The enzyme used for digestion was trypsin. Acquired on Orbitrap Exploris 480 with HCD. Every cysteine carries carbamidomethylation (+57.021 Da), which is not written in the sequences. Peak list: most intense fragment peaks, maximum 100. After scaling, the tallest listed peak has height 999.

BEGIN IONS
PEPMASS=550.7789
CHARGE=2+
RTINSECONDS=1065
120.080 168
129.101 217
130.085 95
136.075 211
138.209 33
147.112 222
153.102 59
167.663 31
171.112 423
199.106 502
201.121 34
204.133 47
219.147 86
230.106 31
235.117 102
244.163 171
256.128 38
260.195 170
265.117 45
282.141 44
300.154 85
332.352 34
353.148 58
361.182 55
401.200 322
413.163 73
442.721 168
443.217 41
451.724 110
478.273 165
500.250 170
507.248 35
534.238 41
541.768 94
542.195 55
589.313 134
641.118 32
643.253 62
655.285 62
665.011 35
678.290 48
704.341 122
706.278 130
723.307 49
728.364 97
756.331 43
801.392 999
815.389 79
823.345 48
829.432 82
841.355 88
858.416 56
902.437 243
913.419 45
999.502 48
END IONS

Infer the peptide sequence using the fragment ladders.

With a charge of 2+, the precursor at m/z 550.7789 amounts to 1099.543 Da as a neutral molecule.

The y ladder begins at 19.018 (water plus a proton) and is read from the C-terminus:
y1 147.112: +128.094 = K
y2 260.195: +113.083 = L/I
y? 589.313: +329.118 = a gap (residues unknown)
y? 704.341: +115.028 = D
y? 801.392: +97.051 = P
y? 902.437: +101.045 = T
y? 999.502: +97.065 = P
Remaining mass between the last y ion and MH+: 101.05 = T

Take a proton (1.007) as the start and read the b series from the N-terminus:
b2 199.106: +198.099 = possibly P + T
b3 300.154: +101.048 = T
b? 841.355: +541.201 = a gap (residues unknown)
MH+ less water exceeds the last b ion by 241.18, corresponding to possibly K + L/I

Reading, N- to C-terminus: TPTPD[329.118 Da]LK (unresolved stretches are given as masses). I and L are not distinguished.

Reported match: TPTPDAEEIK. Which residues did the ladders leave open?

Gap 329.118 -> AEE (329.122)
Its calculated mass is 1099.540 Da, and the precursor gives 1099.543.

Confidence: confident
Fragment ions:
y1-H2O: 129.101
y1-NH3: 130.085
y1: 147.112
a2: 171.112
b2: 199.106
y2: 260.195
b3-H2O: 282.141
b3: 300.154
y7^2: 401.200
internal PDAE: 413.163
y8-H2O^2: 442.721
y8^2: 451.724
y9^2: 500.250
precursor-H2O^2: 541.768
y5: 589.313
internal PDAEEI: 655.285
y6: 704.341
y7: 801.392
b8-H2O: 823.345
b8: 841.355
y8: 902.437
y9: 999.502